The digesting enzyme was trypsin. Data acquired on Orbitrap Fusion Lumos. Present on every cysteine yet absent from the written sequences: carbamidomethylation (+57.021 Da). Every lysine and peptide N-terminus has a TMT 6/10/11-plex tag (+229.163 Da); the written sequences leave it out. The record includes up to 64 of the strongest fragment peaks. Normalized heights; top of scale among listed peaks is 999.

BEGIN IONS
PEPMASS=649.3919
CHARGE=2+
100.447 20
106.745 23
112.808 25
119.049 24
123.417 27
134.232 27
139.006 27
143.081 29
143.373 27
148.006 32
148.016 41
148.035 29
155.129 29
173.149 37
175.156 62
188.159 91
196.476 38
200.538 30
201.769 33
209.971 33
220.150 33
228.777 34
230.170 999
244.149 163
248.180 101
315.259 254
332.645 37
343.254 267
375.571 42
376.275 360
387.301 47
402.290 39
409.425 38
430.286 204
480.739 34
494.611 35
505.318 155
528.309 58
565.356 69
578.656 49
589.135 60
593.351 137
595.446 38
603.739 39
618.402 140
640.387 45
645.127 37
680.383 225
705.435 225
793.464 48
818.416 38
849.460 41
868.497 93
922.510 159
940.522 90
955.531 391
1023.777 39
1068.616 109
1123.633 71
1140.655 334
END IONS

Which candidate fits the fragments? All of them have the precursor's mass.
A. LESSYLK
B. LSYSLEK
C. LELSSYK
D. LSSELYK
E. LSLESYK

B. Matched b and y ions stand at 4 for A, 12 for B, 4 for C, 6 for D and 6 for E.

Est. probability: 99%
Identified fragments: 376.275 -> y1, 505.318 -> y2, 618.402 -> y3, 705.435 -> y4, 868.497 -> y5, 955.531 -> y6, 343.254 -> b1, 430.286 -> b2, 593.351 -> b3, 680.383 -> b4, 793.464 -> b5, 922.510 -> b6, 315.259 -> a1, 402.290 -> a2, 565.356 -> a3, 640.387 -> precursor-H2O²⁺, 230.170 -> intact tag